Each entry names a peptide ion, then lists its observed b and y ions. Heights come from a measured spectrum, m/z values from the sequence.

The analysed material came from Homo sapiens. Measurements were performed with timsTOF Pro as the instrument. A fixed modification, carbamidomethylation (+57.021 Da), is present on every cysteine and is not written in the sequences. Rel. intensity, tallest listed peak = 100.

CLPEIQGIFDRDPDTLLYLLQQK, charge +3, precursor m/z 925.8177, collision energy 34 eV
274.122  100% b2
560.342  68% y9++
613.301  99% b5
629.398  61% y5
722.848  58% b12++
792.461  35% y6
859.460  61% y14++
1251.666  14% y21++

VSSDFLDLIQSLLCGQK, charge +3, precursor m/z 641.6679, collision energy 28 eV
492.223  63% y4
523.787  100% y9++
605.308  97% y5
764.346  72% b7
933.482  66% y8

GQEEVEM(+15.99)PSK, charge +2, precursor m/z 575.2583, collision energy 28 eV
331.198  53% y3
543.241  100% b5
607.276  88% y5
706.344  81% y6
819.319  95% b7
835.387  100% y7
964.429  68% y8

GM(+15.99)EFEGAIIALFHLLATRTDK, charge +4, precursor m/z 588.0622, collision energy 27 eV
481.175  33% b4
527.804  51% y9++
601.338  41% y10++
657.880  39% y11++
693.399  23% y12++
738.276  20% b7
749.941  100% y13++
804.457  29% y7
806.483  54% y14++
842.001  33% y15++
851.360  12% b8
870.512  55% y16++
917.541  17% y8
935.033  34% y17++

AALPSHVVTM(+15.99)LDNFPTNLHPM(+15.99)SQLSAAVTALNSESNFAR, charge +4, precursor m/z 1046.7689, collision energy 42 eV
393.224  61% y3
507.267  61% y4
519.254  71% y9++
554.773  100% y10++
568.810  77% b11++
577.309  41% b6
594.299  91% y5
605.297  50% y11++
654.831  65% y12++
676.378  65% b7
683.345  99% b13++
723.342  28% y6
756.879  55% b14++
769.384  39% y15++
775.446  48% b8
810.374  91% y7
924.417  83% y8
1023.529  60% b10
1037.501  64% y9
1038.023  49% b19++
1108.538  36% y10
1209.586  43% y11
1267.612  42% b23++
1308.654  61% y12
1324.154  72% b24++
1367.670  53% b25++
1379.691  25% y13